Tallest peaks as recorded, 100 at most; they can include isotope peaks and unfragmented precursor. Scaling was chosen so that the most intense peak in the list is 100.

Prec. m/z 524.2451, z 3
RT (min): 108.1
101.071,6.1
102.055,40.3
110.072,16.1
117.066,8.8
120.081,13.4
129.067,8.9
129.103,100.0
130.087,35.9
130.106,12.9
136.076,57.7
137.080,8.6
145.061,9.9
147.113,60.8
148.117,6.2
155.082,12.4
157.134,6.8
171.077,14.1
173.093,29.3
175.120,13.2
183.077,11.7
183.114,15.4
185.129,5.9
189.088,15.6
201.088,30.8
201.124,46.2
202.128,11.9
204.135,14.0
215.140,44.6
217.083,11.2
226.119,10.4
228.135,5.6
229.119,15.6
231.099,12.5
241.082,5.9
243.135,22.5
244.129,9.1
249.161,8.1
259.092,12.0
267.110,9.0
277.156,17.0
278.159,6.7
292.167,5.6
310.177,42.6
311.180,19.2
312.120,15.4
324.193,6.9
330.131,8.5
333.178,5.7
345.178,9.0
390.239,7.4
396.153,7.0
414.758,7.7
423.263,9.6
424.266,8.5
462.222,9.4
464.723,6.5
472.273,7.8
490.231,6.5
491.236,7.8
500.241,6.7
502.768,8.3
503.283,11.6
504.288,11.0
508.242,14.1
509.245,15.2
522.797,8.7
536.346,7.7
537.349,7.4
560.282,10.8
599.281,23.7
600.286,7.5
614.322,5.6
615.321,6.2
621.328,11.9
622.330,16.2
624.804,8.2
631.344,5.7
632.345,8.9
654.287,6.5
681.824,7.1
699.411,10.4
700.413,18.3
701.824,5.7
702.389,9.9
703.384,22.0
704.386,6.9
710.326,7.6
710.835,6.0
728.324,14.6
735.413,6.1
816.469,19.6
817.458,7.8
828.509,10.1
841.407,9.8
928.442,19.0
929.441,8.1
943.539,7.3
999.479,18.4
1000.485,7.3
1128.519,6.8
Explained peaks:
mz,ion
102.055,immonium E
110.072,immonium H
129.103,y1-H2O
130.087,y1-NH3
130.106,y1-H2O 13C
147.113,y1
148.117,y1 13C
204.135,y2
215.140,a2
243.135,b2
312.120,internal-EEA-H2O
330.131,internal-EEA
333.178,y3
396.153,internal-EHE
462.222,y4
464.723,y8++
491.236,y9-H2O++
500.241,y9++
599.281,y5
600.286,y5 13C
728.324,y6
841.407,y7
928.442,y8
929.441,y8 13C
999.479,y9
1000.485,y9 13C
1128.519,y10
Ranked matches: {"LEEAEASLEHEEGK": "99%"}
Theoretical neutral mass: 1569.7158 Da
Cleavages seen: 11 of 13
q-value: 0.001
Neutral mass: 1569.713 Da
Specificity: one end was not made by the enzyme

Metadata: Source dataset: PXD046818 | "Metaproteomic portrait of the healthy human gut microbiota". Re-analysis of ten public label-free fecal metaproteomics datasets from healthy adults across several countries, aiming to define core and variable gut microbial functions and taxon contributions to metabolic pathways. Results are rank-based or averaged across datasets because preparation and analytical methods differ. Proteins were cut into peptides with trypsin. The instrument was orbitrap, and the fragmentation method was HCD.